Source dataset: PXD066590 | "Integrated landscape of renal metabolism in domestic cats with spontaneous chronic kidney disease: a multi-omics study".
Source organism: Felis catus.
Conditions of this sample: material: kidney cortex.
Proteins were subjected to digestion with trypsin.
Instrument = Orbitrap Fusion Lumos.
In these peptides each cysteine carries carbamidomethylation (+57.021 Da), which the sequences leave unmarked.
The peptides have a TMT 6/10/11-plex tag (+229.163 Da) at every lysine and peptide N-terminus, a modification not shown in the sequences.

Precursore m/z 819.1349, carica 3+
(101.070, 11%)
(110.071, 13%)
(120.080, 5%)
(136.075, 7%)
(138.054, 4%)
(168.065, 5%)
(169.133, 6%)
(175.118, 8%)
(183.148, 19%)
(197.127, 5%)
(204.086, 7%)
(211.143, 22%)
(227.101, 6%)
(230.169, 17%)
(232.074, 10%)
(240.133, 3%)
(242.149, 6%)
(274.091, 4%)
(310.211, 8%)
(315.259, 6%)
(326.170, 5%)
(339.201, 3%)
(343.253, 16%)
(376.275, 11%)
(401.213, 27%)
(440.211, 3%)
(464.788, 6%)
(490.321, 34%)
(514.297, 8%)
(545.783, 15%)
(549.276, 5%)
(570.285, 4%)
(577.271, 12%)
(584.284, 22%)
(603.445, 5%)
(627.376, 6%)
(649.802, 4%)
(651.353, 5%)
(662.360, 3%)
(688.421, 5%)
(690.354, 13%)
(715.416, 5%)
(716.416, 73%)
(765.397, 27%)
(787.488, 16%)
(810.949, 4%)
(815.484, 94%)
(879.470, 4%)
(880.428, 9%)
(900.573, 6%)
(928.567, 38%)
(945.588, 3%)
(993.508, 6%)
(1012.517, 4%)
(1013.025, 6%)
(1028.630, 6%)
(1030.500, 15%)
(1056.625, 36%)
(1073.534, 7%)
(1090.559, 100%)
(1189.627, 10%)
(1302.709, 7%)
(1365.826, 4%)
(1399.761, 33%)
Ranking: {"IFPEVIQPLVPLDNHIPER": "very strong"}
Mods: only the fixed ones
Theoretical neutral mass: 2454.3838 Da
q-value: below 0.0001
Taxon: Felis catus
Stretches of unproven order: P3-E4, P17-E18
Annotation: {"imm(Q)": 101.070, "imm(H)": 110.071, "imm(F)": 120.080, "int. VP-CO": 169.133, "y1": 175.118, "int. PL-CO": 183.148, "int. VP": 197.127, "int. PL": 211.143, "int. PE": 227.101, "whole tag": 230.169, "int. IQ": 242.149, "int. PLV": 310.211, "a1": 315.259, "int. PEV": 326.170, "int. IQP": 339.201, "b1": 343.253, "y3": 401.213, "int. PLDN": 440.211, "b2": 490.321, "y4": 514.297, "y9^2+": 545.783, "int. PLDNH": 577.271, "y5": 651.353, "a4": 688.421, "int. PLDNHI": 690.354, "b4": 716.416, "y6": 765.397, "a5": 787.488, "b5": 815.484, "y7": 880.428, "a6": 900.573, "b6": 928.567, "y8": 993.508, "a7": 1028.630, "b7": 1056.625, "y9-NH3": 1073.534, "y9": 1090.559, "y10": 1189.627, "y11": 1302.709, "b10": 1365.826, "y12": 1399.761}